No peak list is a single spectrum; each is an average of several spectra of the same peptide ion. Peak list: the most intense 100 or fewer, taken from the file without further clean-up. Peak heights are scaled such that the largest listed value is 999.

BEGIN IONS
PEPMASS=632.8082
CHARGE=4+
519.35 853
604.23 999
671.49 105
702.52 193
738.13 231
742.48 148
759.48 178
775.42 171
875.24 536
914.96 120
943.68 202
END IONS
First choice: LSKS(ph)FDNKLDEDIFNYPFKK
Reliability: 30%
Close rivals: LS(ph)KSFDNKLDEDIFNYPFKK, 30%; another sequence or form, 40%
Peak annotations (top candidate): 519.35 y(4), 875.24 b(15)-98^2+, 914.96 b(15)-18^2+, 943.68 y(15)^2+ or y(7)

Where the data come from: Sample: Plasmodium falciparum. Fragmentation | CID. The fragment scans are low resolution (about ±0.5 m/z).